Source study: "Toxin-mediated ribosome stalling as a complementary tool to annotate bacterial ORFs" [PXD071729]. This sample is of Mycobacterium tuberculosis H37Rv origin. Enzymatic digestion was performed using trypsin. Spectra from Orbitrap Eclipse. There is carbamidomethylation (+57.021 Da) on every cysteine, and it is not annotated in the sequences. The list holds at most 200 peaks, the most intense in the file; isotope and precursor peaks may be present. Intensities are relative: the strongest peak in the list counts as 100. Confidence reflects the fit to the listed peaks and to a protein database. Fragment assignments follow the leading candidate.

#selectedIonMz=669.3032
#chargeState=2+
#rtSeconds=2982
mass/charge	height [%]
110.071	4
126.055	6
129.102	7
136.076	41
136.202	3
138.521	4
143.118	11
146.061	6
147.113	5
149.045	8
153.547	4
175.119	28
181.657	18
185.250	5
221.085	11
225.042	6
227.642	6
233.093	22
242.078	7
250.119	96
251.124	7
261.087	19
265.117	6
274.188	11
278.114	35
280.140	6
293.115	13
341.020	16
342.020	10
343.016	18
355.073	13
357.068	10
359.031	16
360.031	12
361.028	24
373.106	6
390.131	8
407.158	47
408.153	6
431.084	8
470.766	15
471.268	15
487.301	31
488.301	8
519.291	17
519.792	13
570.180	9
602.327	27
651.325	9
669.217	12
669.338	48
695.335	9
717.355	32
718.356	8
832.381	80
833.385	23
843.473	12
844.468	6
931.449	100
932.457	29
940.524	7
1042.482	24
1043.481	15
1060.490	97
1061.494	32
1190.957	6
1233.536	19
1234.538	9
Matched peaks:
Y immonium: 136.076
y1: 175.119
a2: 250.119
a2 isotope: 251.124
b2-NH3: 261.087
int(YE-CO): 265.117
y2: 274.188
b2: 278.114
int(YE): 293.115
b3-NH3: 390.131
b3: 407.158
y4: 487.301
y4 isotope: 488.301
y5: 602.327
y6: 717.355
y6 isotope: 718.356
y7: 832.381
y7 isotope: 833.385
y8: 931.449
y8 isotope: 932.457
y9-H2O: 1042.482
y9-H2O isotope: 1043.481
y9: 1060.490
y9 isotope: 1061.494
Call: NYEVDDDNVVR
Conf.: 99%
Other possibilities: none close
Modified residues: none
Theoretical neutral mass: 1336.5895 Da
Precursor mass error: +1.7 ppm
From protein: Putative cytochrome P450 123 (cyp123, P9WPP5)
Protein positions: 373-383
Measured neutral mass: 1336.592 Da
Residues the ladder does not order: N1-Y2, N8-V9